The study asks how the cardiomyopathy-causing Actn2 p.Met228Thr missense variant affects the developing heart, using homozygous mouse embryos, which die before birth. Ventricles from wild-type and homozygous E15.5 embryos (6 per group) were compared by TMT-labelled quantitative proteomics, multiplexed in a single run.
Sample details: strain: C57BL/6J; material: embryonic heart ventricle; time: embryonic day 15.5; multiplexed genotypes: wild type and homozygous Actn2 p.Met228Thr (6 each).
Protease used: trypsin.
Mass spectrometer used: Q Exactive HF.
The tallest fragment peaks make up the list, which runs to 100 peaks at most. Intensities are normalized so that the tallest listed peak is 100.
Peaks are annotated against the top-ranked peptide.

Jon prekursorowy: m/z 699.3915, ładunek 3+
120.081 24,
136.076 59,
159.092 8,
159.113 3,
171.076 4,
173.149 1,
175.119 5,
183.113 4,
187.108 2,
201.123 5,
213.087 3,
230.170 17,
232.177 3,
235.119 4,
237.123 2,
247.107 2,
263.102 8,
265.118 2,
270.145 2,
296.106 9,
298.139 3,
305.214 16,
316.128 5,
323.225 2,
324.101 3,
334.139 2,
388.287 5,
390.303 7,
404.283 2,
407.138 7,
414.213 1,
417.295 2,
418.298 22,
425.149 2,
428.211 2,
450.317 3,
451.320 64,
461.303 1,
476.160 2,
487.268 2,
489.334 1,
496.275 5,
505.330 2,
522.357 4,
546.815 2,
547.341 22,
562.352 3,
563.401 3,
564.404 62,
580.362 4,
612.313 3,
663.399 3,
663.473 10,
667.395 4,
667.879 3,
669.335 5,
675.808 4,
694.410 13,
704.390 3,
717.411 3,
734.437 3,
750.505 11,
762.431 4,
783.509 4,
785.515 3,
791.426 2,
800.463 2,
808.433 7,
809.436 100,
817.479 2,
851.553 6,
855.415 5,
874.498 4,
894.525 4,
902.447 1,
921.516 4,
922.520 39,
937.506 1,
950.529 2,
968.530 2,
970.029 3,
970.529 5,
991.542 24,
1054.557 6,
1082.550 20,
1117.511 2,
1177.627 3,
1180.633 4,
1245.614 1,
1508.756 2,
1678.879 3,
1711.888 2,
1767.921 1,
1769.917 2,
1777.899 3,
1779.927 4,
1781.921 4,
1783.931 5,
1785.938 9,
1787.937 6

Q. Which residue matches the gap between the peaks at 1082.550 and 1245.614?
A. The two peaks differ by 163.064; this matches tyrosine (Y), residue mass 163.063.

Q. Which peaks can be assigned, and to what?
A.
* 451.320 = y1
* 564.404 = y2
* 663.473 = y3
* 750.505 = y4
* 851.553 = y5
* 1678.879 = y11
* 418.298 = b1
* 547.341 = b2
* 694.410 = b3
* 809.436 = b4
* 922.520 = b5
* 1082.550 = b6
* 1245.614 = b7
* 791.426 = b4-H2O
* 390.303 = a1
* 894.525 = a5
* 1054.557 = a6
* 159.113 = internal-SV-CO
* 187.108 = internal-SV
* 237.123 = internal-YT-CO
* 247.107 = internal-YT-H2O
* 263.102 = internal-FD
* 265.118 = internal-YT
* 296.106 = internal-C(cam)Y-CO
* 324.101 = internal-C(cam)Y
* 407.138 = internal-C(cam)YT-H2O
* 425.149 = internal-C(cam)YT
* 120.081 = Imm-F
* 136.076 = Imm-Y
* 305.214 = intact tag

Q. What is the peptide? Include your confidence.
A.
1. (tmtpro)-IEFDIC(cam)YTSVLK(tmtpro), 99%

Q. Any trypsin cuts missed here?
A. Zero missed sites.